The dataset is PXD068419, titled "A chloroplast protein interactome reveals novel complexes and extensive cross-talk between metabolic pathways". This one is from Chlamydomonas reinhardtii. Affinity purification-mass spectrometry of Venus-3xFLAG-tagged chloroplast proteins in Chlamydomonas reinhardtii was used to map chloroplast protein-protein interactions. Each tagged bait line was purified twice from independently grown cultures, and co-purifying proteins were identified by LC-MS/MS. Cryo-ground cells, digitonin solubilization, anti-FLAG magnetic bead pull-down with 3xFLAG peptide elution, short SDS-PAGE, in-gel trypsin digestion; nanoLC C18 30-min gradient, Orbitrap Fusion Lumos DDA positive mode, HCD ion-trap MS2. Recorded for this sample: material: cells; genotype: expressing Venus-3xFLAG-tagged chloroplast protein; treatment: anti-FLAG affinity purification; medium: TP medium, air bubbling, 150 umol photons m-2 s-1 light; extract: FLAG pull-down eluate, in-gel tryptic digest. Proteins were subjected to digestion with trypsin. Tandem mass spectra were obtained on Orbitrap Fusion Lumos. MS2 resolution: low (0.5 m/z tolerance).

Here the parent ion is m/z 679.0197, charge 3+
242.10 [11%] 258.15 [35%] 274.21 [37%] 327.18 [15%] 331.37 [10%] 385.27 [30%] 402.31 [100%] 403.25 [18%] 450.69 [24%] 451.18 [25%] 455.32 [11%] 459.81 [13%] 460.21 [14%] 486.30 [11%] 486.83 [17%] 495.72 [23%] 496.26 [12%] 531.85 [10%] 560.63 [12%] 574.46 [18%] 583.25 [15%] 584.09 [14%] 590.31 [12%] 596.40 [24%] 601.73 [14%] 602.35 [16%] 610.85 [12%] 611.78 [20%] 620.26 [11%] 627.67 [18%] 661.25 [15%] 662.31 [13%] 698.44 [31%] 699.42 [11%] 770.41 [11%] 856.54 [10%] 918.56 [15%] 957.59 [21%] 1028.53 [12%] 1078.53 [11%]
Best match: RASSSTASTSAATSAPSAAKPK
Match confidence: 0.90
Elemental formula: C82H143N27O33 | Precursor mass error: +1.5 ppm | Share of listed intensity explained: 46% | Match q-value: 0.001 | Protein's organism: Chlamydomonas reinhardtii
Annotated peaks:
242.10 [11%](?) 258.15 [35%](y5^2) 274.21 [37%](?) 327.18 [15%](?) 331.37 [10%](b7^2) 385.27 [30%](b4-NH3 or y8^2) 402.31 [100%](b4) 403.25 [18%](b4 M+1) 450.69 [24%](?) 451.18 [25%](?) 455.32 [11%](?) 459.81 [13%](?) 460.21 [14%](?) 486.30 [11%](?) 486.83 [17%](?) 495.72 [23%](?) 496.26 [12%](?) 531.85 [10%](?) 560.63 [12%](?) 574.46 [18%](y19^3) 583.25 [15%](?) 584.09 [14%](?) 590.31 [12%](b6 or b13^2) 596.40 [24%](?) 601.73 [14%](?) 602.35 [16%](?) 610.85 [12%](?) 611.78 [20%](?) 620.26 [11%](?) 627.67 [18%](?) 661.25 [15%](b7) 662.31 [13%](?) 698.44 [31%](y7) 699.42 [11%](y7 M+1) 770.41 [11%](?) 856.54 [10%](y9) 918.56 [15%](b10-H2O) 957.59 [21%](y10) 1028.53 [12%](y11) 1078.53 [11%](b12)